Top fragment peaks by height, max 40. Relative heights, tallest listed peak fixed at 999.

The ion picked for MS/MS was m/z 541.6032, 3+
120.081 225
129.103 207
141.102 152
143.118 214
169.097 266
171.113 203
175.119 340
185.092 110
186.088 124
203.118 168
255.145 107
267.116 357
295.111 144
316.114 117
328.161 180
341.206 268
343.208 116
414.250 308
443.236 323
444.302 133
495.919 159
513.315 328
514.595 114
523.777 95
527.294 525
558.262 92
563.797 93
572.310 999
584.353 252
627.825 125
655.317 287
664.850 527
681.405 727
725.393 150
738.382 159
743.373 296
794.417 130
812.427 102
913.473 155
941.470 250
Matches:
1) M[+15.9949]FGQPSVETADRLR	0.90
Theoretical neutral mass: 1621.7882 Da; Mass error: -0.3 ppm; From protein: 3-(3-hydroxy-phenyl)propionate hydroxylase, FAD/NAD(P)-binding (FRAAL3395, Q0RKB9); Species: Frankia alni; Measured neutral mass: 1621.788 Da; Residues the ladder does not order: G3-Q4, S6-D11, R12-L13
Ions assigned:
mz,ion
572.31,y10++
664.85,y12++
267.12,a2
175.12,y1
120.08,imm(F)
738.38,y13++
295.11,b2
444.30,y3
627.83,y11-NH3++
523.78,y9++
563.80,y10-NH3++
Probably co-isolated: DRAALPTSEPAVAAPR [z=3] - y3 343.21, y5 513.32, b5 527.29, y6 584.35, y7 681.41, b7 725.39, b8 812.43, b9 941.47

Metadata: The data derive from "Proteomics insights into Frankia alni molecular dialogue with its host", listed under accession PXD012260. Taxon: Frankia alni ACN14a. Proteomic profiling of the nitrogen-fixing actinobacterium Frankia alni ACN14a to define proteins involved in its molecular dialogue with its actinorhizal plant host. Recorded for this sample: strain: ACN14a. Digestion was done with trypsin. Measurements were performed with Q Exactive as the instrument.